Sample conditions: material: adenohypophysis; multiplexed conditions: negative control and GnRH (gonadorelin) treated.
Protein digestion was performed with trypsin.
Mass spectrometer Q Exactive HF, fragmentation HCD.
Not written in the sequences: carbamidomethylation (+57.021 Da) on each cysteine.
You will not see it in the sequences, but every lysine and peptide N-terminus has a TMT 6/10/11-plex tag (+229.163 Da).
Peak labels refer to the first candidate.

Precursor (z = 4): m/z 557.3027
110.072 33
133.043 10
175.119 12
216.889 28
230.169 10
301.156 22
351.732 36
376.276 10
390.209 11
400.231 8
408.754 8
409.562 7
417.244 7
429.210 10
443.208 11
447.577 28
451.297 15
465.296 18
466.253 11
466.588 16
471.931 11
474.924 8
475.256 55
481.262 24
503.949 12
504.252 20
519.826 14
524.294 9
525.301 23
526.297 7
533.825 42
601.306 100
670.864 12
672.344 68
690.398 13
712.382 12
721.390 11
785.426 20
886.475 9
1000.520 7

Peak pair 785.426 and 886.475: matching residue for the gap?
Delta = 101.049; match: threonine (T) (residue mass 101.048).

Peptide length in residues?
16 amino acid residues.

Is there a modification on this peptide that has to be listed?
Yes, the following: deamidation on N2.

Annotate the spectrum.
175.12 is y1 +R, 390.21 is y4 +AGS, 504.25 is y5 +N, 601.31 is y6 +P, 301.16 is y6^2+, 672.34 is y7 +A, 785.43 is y8 +I, 886.48 is y9 +T, 1000.52 is y10 +N, 351.73 is b2^2+ +KN[+0.9840], 408.75 is b3^2+ +N, 465.30 is b4^2+ +I, 533.83 is b5^2+ +H, 409.56 is b6^3+ +C, 670.86 is b7^2+ +N, 447.58 is b7^3+, 721.39 is b8^2+ +T, 481.26 is b8^3+, 712.38 is b8-H2O^2+, 110.07 is immonium H, 133.04 is immonium C(cam), 230.17 is intact tag

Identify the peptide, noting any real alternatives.
1) KN[+0.9840]NIHCNTIAPNAGSR: 0.95

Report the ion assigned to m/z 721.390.
The signal at m/z 721.390 is annotated b8^2+: the first 8 residues (KNNIHCNT), charge 2+.

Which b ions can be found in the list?
b2, b3, b4, b5, b6, b7 and b8.